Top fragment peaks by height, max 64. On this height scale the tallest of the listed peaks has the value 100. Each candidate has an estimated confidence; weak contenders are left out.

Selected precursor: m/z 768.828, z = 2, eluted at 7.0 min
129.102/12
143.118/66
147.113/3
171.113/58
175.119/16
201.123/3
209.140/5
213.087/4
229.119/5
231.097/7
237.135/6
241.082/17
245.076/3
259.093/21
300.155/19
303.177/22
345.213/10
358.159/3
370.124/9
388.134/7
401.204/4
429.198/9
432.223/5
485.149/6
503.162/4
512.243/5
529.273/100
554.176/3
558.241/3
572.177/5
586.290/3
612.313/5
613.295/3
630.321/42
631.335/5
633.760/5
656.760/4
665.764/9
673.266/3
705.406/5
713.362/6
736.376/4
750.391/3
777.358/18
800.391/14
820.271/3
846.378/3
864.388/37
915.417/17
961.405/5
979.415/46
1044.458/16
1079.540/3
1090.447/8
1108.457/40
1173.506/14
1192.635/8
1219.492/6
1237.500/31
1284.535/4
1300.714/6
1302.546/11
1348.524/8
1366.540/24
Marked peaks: a2 143.118; b2 171.113; y1 175.119; int VE-CO 201.123; int VE 229.119; int EE-CO 231.097; int EE-H2O 241.082; int ED 245.076; int EE 259.093; b3 300.155; y2 303.177; int VEE 358.159; int EEE-H2O 370.124; int EEE 388.134; a4 401.204; b4 429.198; y3 432.223; int EEED 503.162; y4-NH3 512.243; y4 529.273; b5 558.241; y5-H2O 612.313; y5-NH3 613.295; y5 630.321; b6 673.266; y6-CH4SO 713.362; y6 777.358; y7-CH4SO 800.391; y7-H2O 846.378; y7 864.388; y8-CH4SO 915.417; y8-H2O 961.405; y8 979.415; y9-CH4SO 1044.458; y9-H2O 1090.447; y9 1108.457; y10-CH4SO 1173.506; y10-H2O 1219.492; y10 1237.500; y11-CH4SO 1302.546; y11-H2O 1348.524; y11 1366.540
Proposed sequence: AVEEEDSM(+15.99)TPEQR
Certainty: 99%
Chemical formula: C60H97N17O28S
Monoisotopic mass: 1535.6410 Da
Share of listed intensity explained: 86%
Order taken from the database: A1-V2

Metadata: Enzyme: trypsin. The experiment used HCD for fragmentation.